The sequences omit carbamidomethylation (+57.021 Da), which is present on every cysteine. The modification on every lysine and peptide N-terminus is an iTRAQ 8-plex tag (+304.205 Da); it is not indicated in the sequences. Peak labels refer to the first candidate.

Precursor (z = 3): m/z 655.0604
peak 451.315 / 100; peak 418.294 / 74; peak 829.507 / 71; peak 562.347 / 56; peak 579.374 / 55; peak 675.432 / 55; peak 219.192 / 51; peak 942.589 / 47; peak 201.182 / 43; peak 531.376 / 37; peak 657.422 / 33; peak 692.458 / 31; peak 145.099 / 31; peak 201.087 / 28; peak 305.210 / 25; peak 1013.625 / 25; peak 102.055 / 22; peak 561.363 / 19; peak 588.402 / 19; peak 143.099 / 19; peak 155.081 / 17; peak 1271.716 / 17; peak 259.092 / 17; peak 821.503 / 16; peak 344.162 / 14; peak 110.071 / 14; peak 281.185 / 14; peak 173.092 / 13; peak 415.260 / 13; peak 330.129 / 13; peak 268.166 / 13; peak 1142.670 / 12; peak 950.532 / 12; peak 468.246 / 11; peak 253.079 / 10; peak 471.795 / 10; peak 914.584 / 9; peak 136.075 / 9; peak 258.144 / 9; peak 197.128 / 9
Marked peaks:
y1	451.315
y2	579.374
y3	692.458
y4	821.503
y5	950.532
b1	418.294
b2	531.376
b3	588.402
b4	675.432
b6	829.507
b7	942.589
b8	1013.625
b9	1142.670
b10	1271.716
y2-H2O	561.363
y2-NH3	562.347
b4-H2O	657.422
internal PG	155.081
internal AE-CO	173.092
internal AE	201.087
internal IGS	258.144
internal EE	259.092
internal PGL	268.166
internal AEE	330.129
internal PGLAE	468.246
imm. E	102.055
whole tag	305.210
Candidate: IIGSPGLAEEIQK
Confidence in the match: almost certain
Alternative assignments: none found
Mods: only the fixed ones
Formula: C74[13C]14H151N21[15N]2O26
Matched intensity: 77%
Cleavages seen: 11 of 12
Cleavage: one end was not made by the enzyme

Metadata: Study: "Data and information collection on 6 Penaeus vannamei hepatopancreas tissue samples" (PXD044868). This one is from Penaeus vannamei. The sample: material: hepatopancreas; treatment: white spot syndrome virus infection; time: 12 h post infection. The protein sample was treated with trypsin for digestion. Recorded on Q Exactive HF.